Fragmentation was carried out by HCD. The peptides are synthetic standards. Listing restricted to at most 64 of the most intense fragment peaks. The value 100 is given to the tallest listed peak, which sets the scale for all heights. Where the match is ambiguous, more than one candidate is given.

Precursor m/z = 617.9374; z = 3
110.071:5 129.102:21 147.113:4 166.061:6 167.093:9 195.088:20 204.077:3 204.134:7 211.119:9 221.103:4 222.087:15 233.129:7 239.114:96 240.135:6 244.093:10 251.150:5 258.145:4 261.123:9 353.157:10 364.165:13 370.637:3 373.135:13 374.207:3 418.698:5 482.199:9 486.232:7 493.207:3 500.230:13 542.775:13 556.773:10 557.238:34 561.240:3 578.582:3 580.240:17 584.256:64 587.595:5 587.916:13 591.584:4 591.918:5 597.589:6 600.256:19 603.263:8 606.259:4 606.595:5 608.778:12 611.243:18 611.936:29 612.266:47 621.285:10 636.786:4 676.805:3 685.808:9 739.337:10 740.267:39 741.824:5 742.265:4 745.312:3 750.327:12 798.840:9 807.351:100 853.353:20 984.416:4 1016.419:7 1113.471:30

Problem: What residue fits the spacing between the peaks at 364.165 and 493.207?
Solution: The difference is 129.042, which corresponds to glutamate (E), residue mass 129.043.

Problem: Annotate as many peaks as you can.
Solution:
immonium H: 110.07
y1-H2O+: 129.10
y1+: 147.11
y2+: 204.13
a2+: 211.12
b2-H2O+: 221.10
int PY-CO: 233.13
b2+: 239.11
int EK-H2O: 240.14
int NE: 244.09
int EK: 258.15
int PY: 261.12
b3+: 353.16
y3+: 364.17
y6++: 370.64
int NEE: 373.14
int PYI: 374.21
b7++: 418.70
b4+: 482.20
y4+: 493.21
b8++: 500.23
b9++: 556.77
y9++: 557.24
y5+: 580.24
y14+++: 584.26
b5+: 611.24
parent-H2O+++: 611.94
parent-NH3+++: 612.27
y10++: 621.29
b10++: 636.79
y11-H2O++: 676.81
y11++: 685.81
b6+: 739.34
y6+: 740.27
y12++: 750.33
y13-NH3++: 798.84
y13++: 807.35
y7+: 853.35
y8+: 1016.42
y9+: 1113.47

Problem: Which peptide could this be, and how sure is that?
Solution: THNEEKPYIC(cam)SEC(cam)GK
Probability correct: 99%